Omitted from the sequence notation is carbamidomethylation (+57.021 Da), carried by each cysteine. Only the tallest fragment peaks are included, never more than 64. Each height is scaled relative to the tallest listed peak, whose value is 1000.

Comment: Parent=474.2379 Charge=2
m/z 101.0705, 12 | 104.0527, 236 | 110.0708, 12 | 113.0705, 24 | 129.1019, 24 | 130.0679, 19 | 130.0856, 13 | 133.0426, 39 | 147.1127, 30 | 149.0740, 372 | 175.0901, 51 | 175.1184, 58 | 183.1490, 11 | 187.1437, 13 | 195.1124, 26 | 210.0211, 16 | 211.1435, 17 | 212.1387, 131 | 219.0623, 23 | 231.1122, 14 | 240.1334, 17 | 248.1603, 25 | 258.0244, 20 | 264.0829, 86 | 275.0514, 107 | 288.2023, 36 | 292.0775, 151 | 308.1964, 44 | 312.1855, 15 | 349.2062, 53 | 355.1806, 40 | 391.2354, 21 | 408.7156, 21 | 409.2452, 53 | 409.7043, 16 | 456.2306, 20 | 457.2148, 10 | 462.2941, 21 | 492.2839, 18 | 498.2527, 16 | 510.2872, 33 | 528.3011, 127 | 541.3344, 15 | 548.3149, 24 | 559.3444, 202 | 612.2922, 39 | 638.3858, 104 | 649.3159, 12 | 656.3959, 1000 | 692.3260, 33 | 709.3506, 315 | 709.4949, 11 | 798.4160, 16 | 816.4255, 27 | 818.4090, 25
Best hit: MCPPLTTK [confident]
Mods: only the fixed ones | Error: -0.4 ppm | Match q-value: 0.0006 | Order not shown by the fragments: none
Fragment matches: y1 (147.1127) | y2 (248.1603) | y3 (349.2062) | y4 (462.2941) | y5 (559.3444) | y6 (656.3959) | y7 (816.4255) | y7²⁺ (408.7156) | b2 (292.0775) | y1-H2O (129.1019) | y1-NH3 (130.0856) | y5-H2O (541.3344) | y6-H2O (638.3858) | y7-H2O (798.4160) | a2 (264.0829) | internal PL-CO (183.1490) | internal PP (195.1124) | internal PL (211.1435) | internal PPL (308.1964) | internal PPLT (409.2452) | internal PPLTT (510.2872) | imm. M (104.0527) | imm. C(cam) (133.0426)

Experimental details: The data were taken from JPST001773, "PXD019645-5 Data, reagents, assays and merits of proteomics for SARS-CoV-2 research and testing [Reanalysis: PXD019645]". The protease used was trypsin. Instrument used: Orbitrap Fusion Lumos.